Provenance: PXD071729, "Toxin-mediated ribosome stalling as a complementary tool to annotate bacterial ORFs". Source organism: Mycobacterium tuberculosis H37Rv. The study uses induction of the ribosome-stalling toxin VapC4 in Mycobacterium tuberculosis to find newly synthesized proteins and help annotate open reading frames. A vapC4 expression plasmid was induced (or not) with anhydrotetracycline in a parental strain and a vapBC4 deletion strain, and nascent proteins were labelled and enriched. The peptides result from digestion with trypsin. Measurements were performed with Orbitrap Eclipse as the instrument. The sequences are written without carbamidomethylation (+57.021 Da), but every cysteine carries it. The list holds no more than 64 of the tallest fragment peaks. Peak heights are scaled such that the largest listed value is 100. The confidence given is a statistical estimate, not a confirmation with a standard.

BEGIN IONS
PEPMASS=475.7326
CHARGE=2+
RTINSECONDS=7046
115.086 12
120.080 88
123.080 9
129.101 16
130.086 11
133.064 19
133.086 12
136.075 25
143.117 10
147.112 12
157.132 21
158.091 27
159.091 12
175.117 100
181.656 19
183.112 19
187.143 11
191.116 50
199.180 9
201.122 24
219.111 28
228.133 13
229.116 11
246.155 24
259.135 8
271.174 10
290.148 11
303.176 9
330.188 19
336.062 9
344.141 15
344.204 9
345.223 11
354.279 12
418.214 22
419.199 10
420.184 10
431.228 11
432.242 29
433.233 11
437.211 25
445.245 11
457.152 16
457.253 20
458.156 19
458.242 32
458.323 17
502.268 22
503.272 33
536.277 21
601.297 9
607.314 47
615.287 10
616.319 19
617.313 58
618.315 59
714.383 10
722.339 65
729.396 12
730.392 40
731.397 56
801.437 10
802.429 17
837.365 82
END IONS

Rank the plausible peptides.
1) IDDAVFDR - almost certain, 99%

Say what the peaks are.
y1	175.117
immonium F	120.080
y7	837.365
y6	722.339
y5	607.314
y1-NH3	158.091
y3	437.211
a2	201.122
y4	536.277
b3	344.141
b2	229.116
y3-NH3	420.184
y3-H2O	419.199

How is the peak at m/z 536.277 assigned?
What appears at m/z 536.277 is y4, namely the last 4 residues (VFDR), charge 1+.

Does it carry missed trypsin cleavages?
Count: 0.